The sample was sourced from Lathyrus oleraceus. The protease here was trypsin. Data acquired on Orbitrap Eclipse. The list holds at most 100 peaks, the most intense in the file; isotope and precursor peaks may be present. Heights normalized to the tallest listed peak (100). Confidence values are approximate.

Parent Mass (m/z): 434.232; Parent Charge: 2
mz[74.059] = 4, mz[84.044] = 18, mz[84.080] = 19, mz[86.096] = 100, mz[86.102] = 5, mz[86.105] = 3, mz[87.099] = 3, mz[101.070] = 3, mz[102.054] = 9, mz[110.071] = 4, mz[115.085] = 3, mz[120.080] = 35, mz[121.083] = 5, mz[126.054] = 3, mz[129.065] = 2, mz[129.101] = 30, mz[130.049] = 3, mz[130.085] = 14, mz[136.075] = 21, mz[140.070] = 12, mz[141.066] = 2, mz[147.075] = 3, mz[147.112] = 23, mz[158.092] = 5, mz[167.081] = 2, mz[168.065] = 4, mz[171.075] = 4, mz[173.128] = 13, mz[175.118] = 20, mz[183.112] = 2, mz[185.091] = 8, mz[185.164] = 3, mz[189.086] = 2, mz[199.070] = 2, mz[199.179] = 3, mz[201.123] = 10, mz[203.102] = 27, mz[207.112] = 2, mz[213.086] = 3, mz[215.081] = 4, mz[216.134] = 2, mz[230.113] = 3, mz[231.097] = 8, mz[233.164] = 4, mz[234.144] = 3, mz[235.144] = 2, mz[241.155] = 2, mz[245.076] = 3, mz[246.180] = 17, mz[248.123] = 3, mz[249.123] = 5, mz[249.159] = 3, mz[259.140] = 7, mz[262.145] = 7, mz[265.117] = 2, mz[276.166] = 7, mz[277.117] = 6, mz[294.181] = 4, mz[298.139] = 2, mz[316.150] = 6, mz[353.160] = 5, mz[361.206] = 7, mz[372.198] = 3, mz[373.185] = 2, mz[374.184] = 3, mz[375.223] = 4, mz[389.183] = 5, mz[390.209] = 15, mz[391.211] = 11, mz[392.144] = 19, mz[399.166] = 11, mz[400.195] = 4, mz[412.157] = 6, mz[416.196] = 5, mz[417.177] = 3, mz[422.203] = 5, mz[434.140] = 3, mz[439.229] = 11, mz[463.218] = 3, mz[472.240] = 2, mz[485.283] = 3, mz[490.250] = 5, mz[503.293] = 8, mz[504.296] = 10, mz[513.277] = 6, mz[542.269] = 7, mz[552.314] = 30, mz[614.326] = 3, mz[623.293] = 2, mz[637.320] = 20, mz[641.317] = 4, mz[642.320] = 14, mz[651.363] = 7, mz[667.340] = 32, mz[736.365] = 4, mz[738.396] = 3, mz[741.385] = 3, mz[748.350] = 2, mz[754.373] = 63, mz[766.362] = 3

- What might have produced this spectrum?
  ISDLYTR
Estimated confidence: 99%

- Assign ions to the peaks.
  74.059 immonium T
86.096 immonium L/I
87.099 immonium L/I iso1
136.075 immonium Y
158.092 y1-NH3
173.128 a2
175.118 y1
183.112 b2-H2O
201.123 b2
259.140 y2-NH3
276.166 y2
298.139 b3-H2O
316.150 b3
422.203 y3-NH3
439.229 y3
552.314 y4
667.340 y5
736.365 y6-H2O
754.373 y6

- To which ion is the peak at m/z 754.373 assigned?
  It is y6 at m/z 754.373: the last 6 residues (SDLYTR), charge 1+.